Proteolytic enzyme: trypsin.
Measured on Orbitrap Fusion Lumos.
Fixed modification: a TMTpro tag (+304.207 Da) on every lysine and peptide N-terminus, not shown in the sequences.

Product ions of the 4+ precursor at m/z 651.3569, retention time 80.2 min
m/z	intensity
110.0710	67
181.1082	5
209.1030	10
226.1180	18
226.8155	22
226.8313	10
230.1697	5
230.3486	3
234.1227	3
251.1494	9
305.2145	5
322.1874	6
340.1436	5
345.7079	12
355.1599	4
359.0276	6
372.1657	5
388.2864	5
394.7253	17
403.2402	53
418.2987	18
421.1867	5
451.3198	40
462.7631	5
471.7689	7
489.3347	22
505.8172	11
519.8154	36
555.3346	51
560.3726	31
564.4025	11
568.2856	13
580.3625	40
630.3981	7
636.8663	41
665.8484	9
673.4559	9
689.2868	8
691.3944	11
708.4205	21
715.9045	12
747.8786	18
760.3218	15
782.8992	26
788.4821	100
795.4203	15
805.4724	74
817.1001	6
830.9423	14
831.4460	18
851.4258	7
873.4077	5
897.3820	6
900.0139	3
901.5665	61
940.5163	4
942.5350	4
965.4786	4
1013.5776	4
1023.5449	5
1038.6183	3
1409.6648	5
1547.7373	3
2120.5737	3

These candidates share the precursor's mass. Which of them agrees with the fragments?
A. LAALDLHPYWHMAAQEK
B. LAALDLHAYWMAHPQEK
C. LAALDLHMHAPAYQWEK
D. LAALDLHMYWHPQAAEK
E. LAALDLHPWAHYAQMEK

Best fit: B

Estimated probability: 99%
Assigned peaks:
ion	m/z
y1 +K	451.3198
y2 +E	580.3625
y3 +Q	708.4205
y4 +P	805.4724
y4²⁺	403.2402
y5 +H	942.5350
y5²⁺	471.7689
y6 +A	1013.5776
y8²⁺ +WM	665.8484
y10²⁺ +AY	782.8992
y11²⁺ +H	851.4258
y13²⁺ +DL	965.4786
b1 +L	418.2987
b2 +A	489.3347
b3 +A	560.3726
b4 +L	673.4559
b5 +D	788.4821
b6 +L	901.5665
b7 +H	1038.6183
b7²⁺	519.8154
b8²⁺ +A	555.3346
b9²⁺ +Y	636.8663
b11²⁺ +WM	795.4203
b12²⁺ +A	830.9423
y3-NH3	691.3944
y3-H2O²⁺	345.7079
y4-NH3²⁺	394.7253
y5-H2O²⁺	462.7631
internal HA-CO	181.1082
internal HA	209.1030
internal PQ	226.1180
internal LH	251.1494
internal LHA	322.1874
internal MAH	340.1436
internal PQE	355.1599
internal HAY	372.1657
internal AYW	421.1867
immonium H	110.0710
intact tag	305.2145
b12²⁺+i	831.4460